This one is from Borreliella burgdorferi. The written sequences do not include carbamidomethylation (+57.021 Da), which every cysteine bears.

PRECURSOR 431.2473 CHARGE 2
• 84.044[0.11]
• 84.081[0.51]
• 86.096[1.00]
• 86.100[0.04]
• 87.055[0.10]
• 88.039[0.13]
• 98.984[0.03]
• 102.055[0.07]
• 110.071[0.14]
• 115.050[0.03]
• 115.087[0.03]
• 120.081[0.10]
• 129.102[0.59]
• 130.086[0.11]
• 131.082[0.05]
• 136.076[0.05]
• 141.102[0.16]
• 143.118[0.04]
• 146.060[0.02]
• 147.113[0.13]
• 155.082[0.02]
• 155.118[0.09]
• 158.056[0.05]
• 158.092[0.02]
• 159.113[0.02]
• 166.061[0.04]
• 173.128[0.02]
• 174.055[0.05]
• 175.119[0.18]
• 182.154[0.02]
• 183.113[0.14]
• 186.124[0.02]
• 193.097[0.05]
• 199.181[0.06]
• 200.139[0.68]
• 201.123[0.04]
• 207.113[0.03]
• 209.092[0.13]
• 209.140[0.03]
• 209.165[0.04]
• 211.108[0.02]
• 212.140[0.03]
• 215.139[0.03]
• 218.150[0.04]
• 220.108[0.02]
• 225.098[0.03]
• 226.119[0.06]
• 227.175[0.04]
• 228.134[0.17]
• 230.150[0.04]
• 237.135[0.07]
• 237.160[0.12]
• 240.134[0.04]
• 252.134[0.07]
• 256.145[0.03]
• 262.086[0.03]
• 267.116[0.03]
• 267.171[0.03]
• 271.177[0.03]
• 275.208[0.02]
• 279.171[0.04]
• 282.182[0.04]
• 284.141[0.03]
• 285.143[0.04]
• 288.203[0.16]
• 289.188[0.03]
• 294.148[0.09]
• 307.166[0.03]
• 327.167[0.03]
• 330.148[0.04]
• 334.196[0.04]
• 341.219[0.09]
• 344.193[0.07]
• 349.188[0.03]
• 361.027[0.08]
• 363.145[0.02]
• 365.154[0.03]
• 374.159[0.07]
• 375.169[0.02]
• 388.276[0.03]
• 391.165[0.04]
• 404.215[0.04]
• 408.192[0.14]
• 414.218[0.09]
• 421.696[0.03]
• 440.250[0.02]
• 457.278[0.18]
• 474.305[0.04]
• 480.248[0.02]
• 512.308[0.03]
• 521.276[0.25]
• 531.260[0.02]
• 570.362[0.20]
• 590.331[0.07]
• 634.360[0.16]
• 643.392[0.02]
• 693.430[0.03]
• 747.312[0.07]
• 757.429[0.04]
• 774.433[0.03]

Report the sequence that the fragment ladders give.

For the precursor at m/z 431.2473 in charge state 2+, the neutral mass is 860.480 Da.

Beginning at water plus a proton (19.018), read the y ions from the C-terminus:
y1 147.113: +128.095 = K
y2 294.148: +147.035 = M(+15.99)
y3 408.192: +114.044 = N
y4 521.276: +113.084 = L/I
y5 634.360: +113.084 = L/I
Mass difference, last y ion to MH+: 227.13 = perhaps A + R, or L/I + N, or Q + V (order unknown)

Start at 1.007 (a proton) and follow the b series from the N-terminus:
b2 228.134: +227.127 = perhaps A + R, or L/I + N, or Q + V (order unknown)
b3 341.219: +113.085 = L/I

From these steps alone: (227.127 Da)LLNM[+15.9949]K. L stands for leucine or isoleucine, which have the same mass.

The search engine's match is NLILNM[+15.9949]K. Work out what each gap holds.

NL weighs 227.127, for the gap of 227.127.
The whole peptide comes to 860.479 Da, against 860.480 measured.

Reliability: almost certain, 99%
Ions assigned:
m/z 84.081: K-NH3 immonium
m/z 86.096: L/I immonium
m/z 87.055: a_1
m/z 129.102: y_1-H2O
m/z 130.086: y_1-NH3
m/z 147.113: y_1
m/z 200.139: a_2
m/z 211.108: b_2-NH3
m/z 228.134: b_2
m/z 230.150: y_2-CH4SO
m/z 294.148: y_2
m/z 341.219: b_3
m/z 344.193: y_3-CH4SO
m/z 375.169: LNM[+15.9949] internal
m/z 391.165: y_3-NH3
m/z 408.192: y_3
m/z 457.278: y_4-CH4SO
m/z 521.276: y_4
m/z 570.362: y_5-CH4SO
m/z 634.360: y_5